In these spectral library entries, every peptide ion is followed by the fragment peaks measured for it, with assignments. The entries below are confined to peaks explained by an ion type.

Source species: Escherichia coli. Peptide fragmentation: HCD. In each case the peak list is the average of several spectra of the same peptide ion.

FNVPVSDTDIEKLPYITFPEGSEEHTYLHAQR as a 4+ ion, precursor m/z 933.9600
261.124 9 internal PY
262.119 100 b2
284.125 3 internal PEG
284.161 3 internal PVS
303.178 2 y2
361.188 11 b3
399.188 6 internal PVSD
475.257 3 internal PYIT
511.275 9 y4
513.271 3 y8++
615.264 9 internal PVSDTD
624.360 5 y5
787.424 7 y6
818.380 4 y14-H2O++
827.387 33 y14++
888.470 8 y7
900.921 10 y15++
951.446 12 y16++
1007.989 6 y17++
1025.529 7 y8
1059.516 6 y27+++
1080.559 6 b19-NH3++
1124.889 20 y29+++
1129.048 3 y19-H2O++
1138.051 26 y19++
1154.573 4 y9
1194.597 6 y20++
1258.639 4 y21++
1323.161 5 y22++
1379.694 3 y23++
1427.672 5 y12
1556.726 3 y13
1653.769 29 y14
1800.843 4 y15
1901.889 4 y16
Certainty: 99%

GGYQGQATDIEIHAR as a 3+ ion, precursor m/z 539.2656
136.076 100 immonium Y
158.093 2 y1-NH3
175.119 9 y1
246.156 8 y2
257.124 4 internal GQA
270.108 2 internal ATD-H2O
278.113 8 b3
288.119 2 internal ATD
292.129 7 internal YQ
383.215 16 y3
496.299 14 y4
625.341 20 y5
738.426 11 y6
853.453 13 y7
954.500 12 y8
1025.538 11 y9
Certainty: 99%

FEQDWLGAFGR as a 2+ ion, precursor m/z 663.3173
101.071 25 immonium Q
102.055 11 immonium E
120.081 100 immonium F
159.092 16 immonium W
171.113 9 internal LG
175.120 18 y1
205.098 5 internal FG
216.098 6 internal QD-CO
232.141 9 y2
242.150 6 internal LGA
244.093 12 internal QD
249.124 40 a2
277.118 22 b2
302.113 5 internal DW
355.124 5 internal EQD-H2O
373.135 5 internal EQD
379.208 11 y3
405.176 5 b3
430.171 5 internal QDW
450.246 8 y4
507.268 67 y5
516.257 10 y9-H2O++
520.202 7 b4
620.352 40 y6
806.432 33 y7
921.458 29 y8
1032.492 10 y9-NH3
1049.517 23 y9
Certainty: 99%

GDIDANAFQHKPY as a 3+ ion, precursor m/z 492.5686
110.072 100 immonium H
120.081 48 immonium F
136.076 40 immonium Y
145.061 18 a2
173.056 20 b2
279.134 67 y2
301.114 14 internal DAN
372.150 11 internal DANA
407.231 12 y3
502.751 9 y8++
538.266 17 y9++
541.289 11 internal FQHK
544.289 9 y4
595.784 28 y10++
Certainty: 99%

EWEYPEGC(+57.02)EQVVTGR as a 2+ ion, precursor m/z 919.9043
136.076 19 immonium Y
175.119 13 y1
199.108 7 internal PE-CO
227.103 10 internal PE
232.141 10 y2
265.119 5 internal EY-CO
288.135 24 a2
293.113 5 internal EY
298.119 68 b2-H2O
316.130 29 b2
333.189 20 y3
427.162 23 b3-H2O
432.258 16 y4
445.172 25 b3
531.325 7 y5
616.291 24 y11++
659.387 8 y6
697.825 9 y12++
788.430 7 y7
948.463 6 y8
1005.482 24 y9
1134.524 11 y10
1231.576 100 y11
1394.639 12 y12
Certainty: 99%